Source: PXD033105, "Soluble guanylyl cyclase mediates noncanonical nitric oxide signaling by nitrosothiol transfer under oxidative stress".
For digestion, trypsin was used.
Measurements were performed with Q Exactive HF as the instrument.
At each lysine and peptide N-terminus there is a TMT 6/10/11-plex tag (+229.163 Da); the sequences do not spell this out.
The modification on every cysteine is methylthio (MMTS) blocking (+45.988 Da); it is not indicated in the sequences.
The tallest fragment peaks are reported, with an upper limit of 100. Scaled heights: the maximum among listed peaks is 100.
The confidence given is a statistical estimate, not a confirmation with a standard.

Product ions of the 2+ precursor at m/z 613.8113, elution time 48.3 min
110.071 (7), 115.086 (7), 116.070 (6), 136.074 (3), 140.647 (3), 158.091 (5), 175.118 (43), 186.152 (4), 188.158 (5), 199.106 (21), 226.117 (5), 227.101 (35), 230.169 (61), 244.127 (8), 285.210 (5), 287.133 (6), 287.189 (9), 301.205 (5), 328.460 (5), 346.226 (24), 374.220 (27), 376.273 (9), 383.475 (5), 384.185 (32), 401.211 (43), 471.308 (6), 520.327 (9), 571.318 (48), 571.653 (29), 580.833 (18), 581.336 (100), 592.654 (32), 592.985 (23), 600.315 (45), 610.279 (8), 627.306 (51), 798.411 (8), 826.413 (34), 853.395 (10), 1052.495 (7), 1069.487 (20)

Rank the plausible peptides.
GSPEPEPER
Assignment confidence: very strong, 99%

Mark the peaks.
158.091 = y1-NH3, 175.118 = y1, 199.106 = internal PE-CO, 227.101 = internal PE, 230.169 = tag ion, 287.133 = y2-NH3, 287.189 = b1, 346.226 = a2, 374.220 = b2, 384.185 = y3-NH3, 401.211 = y3, 600.315 = b4, 610.279 = y5-NH3, 627.306 = y5, 798.411 = a6, 826.413 = b6, 853.395 = y7, 1052.495 = b8